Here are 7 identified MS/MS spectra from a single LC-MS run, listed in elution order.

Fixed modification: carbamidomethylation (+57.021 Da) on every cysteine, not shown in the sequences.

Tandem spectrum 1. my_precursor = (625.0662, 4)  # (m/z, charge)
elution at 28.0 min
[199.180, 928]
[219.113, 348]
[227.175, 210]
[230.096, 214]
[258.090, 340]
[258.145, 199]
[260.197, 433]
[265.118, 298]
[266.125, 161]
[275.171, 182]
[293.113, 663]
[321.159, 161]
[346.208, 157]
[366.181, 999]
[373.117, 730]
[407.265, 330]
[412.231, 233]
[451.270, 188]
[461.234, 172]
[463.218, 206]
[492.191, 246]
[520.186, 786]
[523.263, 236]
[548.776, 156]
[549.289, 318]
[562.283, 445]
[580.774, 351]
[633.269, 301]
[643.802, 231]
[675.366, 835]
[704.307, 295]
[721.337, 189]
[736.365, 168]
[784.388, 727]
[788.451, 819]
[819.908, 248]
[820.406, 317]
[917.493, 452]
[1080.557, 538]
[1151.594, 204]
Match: LIPCDFIAPAISHNQVGDHHQK
Match confidence: 0.90
Mods: only the fixed ones; Chemical formula: C110H169N33O32S; Mass error: +1.0 ppm; Source protein: Glucose-6-phosphate isomerase (pgi, B6ELK8); Protein positions: 399-420; Stretches of unproven order: P3-I7, P9-I11, S12-Q15, G17-D18, Q21-K22
Marked peaks: 275.171: y2, 412.231: y3, 549.289: y4, 721.337: y6, 820.406: y7, 643.802: y11++, 784.388: y14++, 523.263: y14+++, 819.908: y15++, 227.175: b2, 258.145: y2-NH3, 704.307: y6-NH3, 1080.557: b10-H2O, 199.180: a2, 373.117: int PCD, 520.186: int PCDF, 633.269: int PCDFI

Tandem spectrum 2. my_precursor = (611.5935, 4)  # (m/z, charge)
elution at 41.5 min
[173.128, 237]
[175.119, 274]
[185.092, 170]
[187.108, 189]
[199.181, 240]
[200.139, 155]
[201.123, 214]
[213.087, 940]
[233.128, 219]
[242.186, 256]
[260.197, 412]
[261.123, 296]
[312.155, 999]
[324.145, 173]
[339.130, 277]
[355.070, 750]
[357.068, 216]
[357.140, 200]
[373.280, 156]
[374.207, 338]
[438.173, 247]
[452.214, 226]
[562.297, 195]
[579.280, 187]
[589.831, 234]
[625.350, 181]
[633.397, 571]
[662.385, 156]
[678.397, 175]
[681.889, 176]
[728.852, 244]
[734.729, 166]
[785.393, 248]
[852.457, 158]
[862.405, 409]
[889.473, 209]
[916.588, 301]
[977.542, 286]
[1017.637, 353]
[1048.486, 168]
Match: IKPDVIHANDWHTGLLPYLLK
Match confidence: 0.90
Mods: none; Chemical formula: C116H179N29O29; Mass error: +1.0 ppm; Source protein: Glycogen synthase (glgA, B6EQL7); Protein positions: 131-151; Stretches of unproven order: I1-K2, P3-I6, H7-H12, G14-L16, P17-Y18, L20-K21
Marked peaks: 260.197: y2, 373.280: y3, 633.397: y5, 916.588: y8, 1017.637: y9, 889.473: y15++, 734.729: y19+++, 242.186: b2, 312.155: int PDV, 374.207: int LPY, 438.173: int HAND, 562.297: int PDVIH

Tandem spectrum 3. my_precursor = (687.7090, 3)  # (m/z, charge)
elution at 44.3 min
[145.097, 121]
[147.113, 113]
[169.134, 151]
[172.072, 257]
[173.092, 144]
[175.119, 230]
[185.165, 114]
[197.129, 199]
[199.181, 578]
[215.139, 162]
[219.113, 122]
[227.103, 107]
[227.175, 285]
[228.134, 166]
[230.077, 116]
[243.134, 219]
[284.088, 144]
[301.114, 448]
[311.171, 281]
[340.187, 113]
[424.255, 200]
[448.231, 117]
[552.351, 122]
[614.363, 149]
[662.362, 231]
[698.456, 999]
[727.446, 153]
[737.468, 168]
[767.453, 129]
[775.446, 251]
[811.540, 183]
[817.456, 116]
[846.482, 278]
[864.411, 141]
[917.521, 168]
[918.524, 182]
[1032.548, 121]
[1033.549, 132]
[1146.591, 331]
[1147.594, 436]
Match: NGELEMVSYNLIPVNLKK
Match confidence: 0.90
Mods: none; Chemical formula: C92H153N23O28S; Mass error: +3.7 ppm; Source protein: 5'-nucleotidase (nutA, B6EHI5); Protein positions: 308-325; Stretches of unproven order: N1-G2, L4-L11, P13-K17
Marked peaks: 147.113: y1, 698.456: y6, 811.540: y7, 172.072: b2, 301.114: b3, 284.088: b3-NH3, 311.171: int PVN, 424.255: int IPVN, 552.351: int PVNLK

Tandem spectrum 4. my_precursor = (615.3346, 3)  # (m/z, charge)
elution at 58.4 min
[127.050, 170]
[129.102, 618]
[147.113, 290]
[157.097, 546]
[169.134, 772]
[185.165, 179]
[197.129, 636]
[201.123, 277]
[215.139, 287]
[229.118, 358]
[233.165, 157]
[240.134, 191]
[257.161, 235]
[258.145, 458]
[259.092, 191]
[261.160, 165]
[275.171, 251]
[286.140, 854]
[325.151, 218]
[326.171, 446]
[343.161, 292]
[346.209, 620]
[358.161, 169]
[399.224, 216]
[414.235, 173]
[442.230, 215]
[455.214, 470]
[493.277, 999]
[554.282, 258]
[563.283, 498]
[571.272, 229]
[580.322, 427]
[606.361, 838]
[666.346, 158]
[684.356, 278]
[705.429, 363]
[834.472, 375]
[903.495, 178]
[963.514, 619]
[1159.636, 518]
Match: GDLGVEIPVEEVIFAQK via the M+1 peak
Match confidence: 0.90
Mods: none; Chemical formula: C84H135N19O27; Stretches of unproven order: G1-L3, P8-V9
Marked peaks: 147.113: y1, 275.171: y2, 346.209: y3, 493.277: y4, 606.361: y5, 705.429: y6, 834.472: y7, 963.514: y8, 1159.636: y10, 580.322: y10++, 286.140: b3, 343.161: b4, 442.230: b5, 571.272: b6, 684.356: b7, 129.102: y1-H2O, 257.161: y2-H2O, 325.151: b4-H2O, 666.346: b7-H2O, 258.145: a3, 414.235: a5, 157.097: int GV, 169.134: int PV-CO, 197.129: int PV, 201.123: int DL-CO, 229.118: int DL, 233.165: int IF-CO, 259.092: int EE, 261.160: int IF, 326.171: int PVE, 358.161: int VEE, 399.224: int LGVE, 455.214: int PVEE, 554.282: int PVEEV

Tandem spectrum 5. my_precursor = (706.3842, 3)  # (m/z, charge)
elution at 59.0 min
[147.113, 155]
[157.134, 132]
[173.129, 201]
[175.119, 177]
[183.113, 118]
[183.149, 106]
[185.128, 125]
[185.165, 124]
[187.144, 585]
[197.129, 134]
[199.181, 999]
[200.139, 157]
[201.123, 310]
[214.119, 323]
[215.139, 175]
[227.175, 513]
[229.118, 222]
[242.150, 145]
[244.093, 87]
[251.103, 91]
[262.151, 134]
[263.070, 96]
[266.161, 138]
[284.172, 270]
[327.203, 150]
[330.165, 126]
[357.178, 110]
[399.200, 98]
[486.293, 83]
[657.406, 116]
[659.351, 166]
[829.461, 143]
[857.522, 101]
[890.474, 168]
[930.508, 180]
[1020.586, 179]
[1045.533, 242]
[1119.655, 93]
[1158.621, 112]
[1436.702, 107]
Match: LIVNLQDYLDTGLFLDHK
Match confidence: 0.99
Mods: none; Chemical formula: C98H153N23O29; Mass error: +4.9 ppm; Source protein: Ribosomal RNA large subunit methyltransferase K/L (rlmL, B6ELD3); Protein positions: 511-528; Stretches of unproven order: V3-Q6, D7-Y8, G12-L13, F14-L15
Marked peaks: 147.113: y1, 284.172: y2, 399.200: y3, 659.351: y5, 829.461: y7, 930.508: y8, 1045.533: y9, 1158.621: y10, 1436.702: y12, 227.175: b2, 266.161: y2-H2O, 199.181: a2, 327.203: int IVN, 357.178: int LQD
Looks chimeric with: TIDLIKEDLGQIDM[Oxidation]VVYSLASPVRK (4+), giving 215.139: b2, 330.165: b3, 657.406: y6, 857.522: y8, 1020.586: y9, 1119.655: y10

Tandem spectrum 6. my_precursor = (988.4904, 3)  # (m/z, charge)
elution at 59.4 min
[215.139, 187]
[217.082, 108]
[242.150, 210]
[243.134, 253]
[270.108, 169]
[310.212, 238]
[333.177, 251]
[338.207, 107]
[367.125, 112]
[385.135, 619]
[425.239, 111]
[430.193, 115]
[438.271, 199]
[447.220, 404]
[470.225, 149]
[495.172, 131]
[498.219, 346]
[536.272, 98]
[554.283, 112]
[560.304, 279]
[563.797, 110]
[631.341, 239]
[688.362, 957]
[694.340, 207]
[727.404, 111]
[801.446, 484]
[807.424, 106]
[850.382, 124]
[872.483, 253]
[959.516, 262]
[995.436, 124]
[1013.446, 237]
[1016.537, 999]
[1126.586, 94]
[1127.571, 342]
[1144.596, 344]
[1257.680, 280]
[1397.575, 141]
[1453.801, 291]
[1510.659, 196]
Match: ELLSEYDYPGDDLPVIQGSALGALNGEK
Match confidence: 0.99
Mods: none; Chemical formula: C131H203N31O47; Mass error: +1.6 ppm; Source protein: Elongation factor Tu (tuf, B6ENS0); Protein positions: 156-183; Stretches of unproven order: E1-L2, L3-D7, P9-D12, P14-V15, G26-K28
Marked peaks: 333.177: y3, 447.220: y4, 560.304: y5, 631.341: y6, 688.362: y7, 801.446: y8, 872.483: y9, 959.516: y10, 1016.537: y11, 1144.596: y12, 1257.680: y13, 1453.801: y15, 727.404: y15++, 243.134: b2, 850.382: b7, 1013.446: b8, 1397.575: b12, 1510.659: b13, 430.193: y4-NH3, 1126.586: y12-H2O, 1127.571: y12-NH3, 563.797: y12-H2O++, 338.207: b3-H2O, 425.239: b4-H2O, 554.283: b5-H2O, 995.436: b8-H2O, 215.139: a2, 217.082: int SE, 242.150: int IQ, 270.108: int PGD, 310.212: int LPV, 385.135: int PGDD, 438.271: int PVIQ, 495.172: int SEYD, 498.219: int PGDDL

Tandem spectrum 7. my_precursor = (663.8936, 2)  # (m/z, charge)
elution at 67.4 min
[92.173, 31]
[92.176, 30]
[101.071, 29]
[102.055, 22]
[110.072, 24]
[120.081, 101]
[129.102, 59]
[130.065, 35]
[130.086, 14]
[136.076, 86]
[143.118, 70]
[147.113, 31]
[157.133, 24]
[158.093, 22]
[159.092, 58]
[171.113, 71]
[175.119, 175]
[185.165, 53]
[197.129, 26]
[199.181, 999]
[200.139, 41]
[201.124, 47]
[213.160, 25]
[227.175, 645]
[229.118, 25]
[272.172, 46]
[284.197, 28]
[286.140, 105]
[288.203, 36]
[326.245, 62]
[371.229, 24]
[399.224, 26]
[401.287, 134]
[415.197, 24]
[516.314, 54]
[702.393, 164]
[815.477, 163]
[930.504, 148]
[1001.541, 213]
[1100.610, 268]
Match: IIVADLWDLLR
Match confidence: 0.99
Mods: none; Chemical formula: C63H103N15O16; Mass error: +1.4 ppm; Source protein: YfcL protein (VSAL_I2172, B6EII7); Protein positions: 74-84; Stretches of unproven order: none
Marked peaks: 175.119: y1, 288.203: y2, 401.287: y3, 516.314: y4, 702.393: y5, 815.477: y6, 930.504: y7, 1001.541: y8, 1100.610: y9, 227.175: b2, 326.245: b3, 158.093: y1-NH3, 199.181: a2, 143.118: int VA-CO, 171.113: int VA, 185.165: int IV-CO, 201.124: int DL-CO, 213.160: int IV, 229.118: int DL, 284.197: int IVA, 286.140: int VAD, 399.224: int IVAD, 415.197: int DLW, 159.092: imm(W)

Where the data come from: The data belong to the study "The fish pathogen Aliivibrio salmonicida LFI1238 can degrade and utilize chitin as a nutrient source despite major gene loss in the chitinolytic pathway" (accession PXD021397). The sample analysed here came from Aliivibrio salmonicida LFI1238. Experimental condition: strain: LFI1238; medium: minimal medium with 1% beta-chitin as sole carbon source; time: mid-exponential phase. Digestion of the proteins employed trypsin. The instrument was Q Exactive, and the fragmentation method was HCD.